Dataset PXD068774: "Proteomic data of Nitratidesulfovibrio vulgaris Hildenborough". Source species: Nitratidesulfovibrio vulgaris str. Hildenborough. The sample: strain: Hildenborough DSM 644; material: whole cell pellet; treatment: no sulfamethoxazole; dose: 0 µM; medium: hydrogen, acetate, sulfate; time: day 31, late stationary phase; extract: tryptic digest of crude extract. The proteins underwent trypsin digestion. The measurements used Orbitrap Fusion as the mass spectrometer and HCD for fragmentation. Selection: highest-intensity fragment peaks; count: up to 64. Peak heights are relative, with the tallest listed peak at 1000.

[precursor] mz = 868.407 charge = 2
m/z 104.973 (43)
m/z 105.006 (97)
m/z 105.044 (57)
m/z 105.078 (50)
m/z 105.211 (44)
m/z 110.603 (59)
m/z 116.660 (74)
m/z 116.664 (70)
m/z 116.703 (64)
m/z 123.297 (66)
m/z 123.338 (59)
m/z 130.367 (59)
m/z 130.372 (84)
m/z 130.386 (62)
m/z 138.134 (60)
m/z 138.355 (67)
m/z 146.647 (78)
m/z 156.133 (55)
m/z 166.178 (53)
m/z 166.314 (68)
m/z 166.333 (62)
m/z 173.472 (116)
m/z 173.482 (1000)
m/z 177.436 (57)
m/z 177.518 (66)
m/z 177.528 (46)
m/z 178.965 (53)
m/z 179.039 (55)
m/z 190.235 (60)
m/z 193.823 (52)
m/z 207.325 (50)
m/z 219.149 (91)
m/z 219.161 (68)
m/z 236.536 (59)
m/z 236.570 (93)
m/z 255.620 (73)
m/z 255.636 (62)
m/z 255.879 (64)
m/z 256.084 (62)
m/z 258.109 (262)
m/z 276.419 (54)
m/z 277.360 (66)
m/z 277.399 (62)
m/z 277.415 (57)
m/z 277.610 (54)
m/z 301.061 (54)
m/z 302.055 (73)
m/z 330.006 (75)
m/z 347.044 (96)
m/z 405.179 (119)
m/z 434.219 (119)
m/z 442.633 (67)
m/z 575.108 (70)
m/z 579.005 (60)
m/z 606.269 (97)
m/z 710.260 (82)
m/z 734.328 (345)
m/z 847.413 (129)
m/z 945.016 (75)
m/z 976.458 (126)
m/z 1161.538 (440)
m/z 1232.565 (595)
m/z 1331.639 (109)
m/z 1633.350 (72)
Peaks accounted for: 1232.565 [y12]; 1161.538 [y11]; 734.328 [y7]; 258.109 [b3]; 847.413 [y8]; 976.458 [y9]; 434.219 [y3]; 405.179 [b4]; 1331.639 [y13]; 606.269 [y5]
Proposed peptides:
  GAEFVAGQELGAGDVC[+57.0215]R	almost certain
Explained intensity: 34%; Bond coverage: 9 of 16; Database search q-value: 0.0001; From protein: Tungsten formylmethanofuran dehydrogenase family protein/molybdopterin binding protein (DVU_0175, Q72FN8); Position in protein: 228-244; Taxon: Nitratidesulfovibrio vulgaris; Neutral mass: 1734.799 Da